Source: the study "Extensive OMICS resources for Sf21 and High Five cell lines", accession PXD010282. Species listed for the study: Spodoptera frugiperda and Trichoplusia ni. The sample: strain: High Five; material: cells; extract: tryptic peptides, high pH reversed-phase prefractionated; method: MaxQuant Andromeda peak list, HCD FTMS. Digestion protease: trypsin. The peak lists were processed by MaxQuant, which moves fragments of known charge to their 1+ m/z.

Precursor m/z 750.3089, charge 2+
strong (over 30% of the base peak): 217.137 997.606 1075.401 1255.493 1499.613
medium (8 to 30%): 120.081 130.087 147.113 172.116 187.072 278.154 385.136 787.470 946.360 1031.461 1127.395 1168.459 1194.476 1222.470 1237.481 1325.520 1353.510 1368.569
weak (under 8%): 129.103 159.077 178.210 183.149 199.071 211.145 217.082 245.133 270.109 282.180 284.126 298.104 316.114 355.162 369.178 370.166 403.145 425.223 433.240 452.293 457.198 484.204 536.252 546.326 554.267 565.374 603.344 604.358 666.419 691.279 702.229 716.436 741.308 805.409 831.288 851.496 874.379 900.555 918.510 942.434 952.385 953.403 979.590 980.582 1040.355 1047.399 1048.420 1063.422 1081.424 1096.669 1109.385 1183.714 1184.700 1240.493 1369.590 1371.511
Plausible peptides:
1. MISSENFDEFMK with a sodium ion in place of a proton (+21.982 Da); the site is not settled	high, 90%
Protein match: Fatty acid-binding protein, muscle (LOC113493519, A0A7E5VGA5)
Taxon: Trichoplusia ni
Peak labels:
mz,ion
120.081,immonium F
129.103,y1-H2O
130.087,y1-NH3
147.113,y1
199.071,internal SE-H2O
217.082,internal SE
217.137,a2
245.133,b2
278.154,y2
425.223,y3
536.252,y4-H2O
554.267,y4
691.279,y5
741.308,precursor-H2O++
946.360,b8
952.385,y7
1063.422,y8-H2O
1075.401,b9
1081.424,y8
1168.459,y9
1194.476,a10
1222.470,b10
1237.481,y10-H2O
1255.493,y10
1325.520,a11
1353.510,b11
1368.569,y11
1499.613,precursor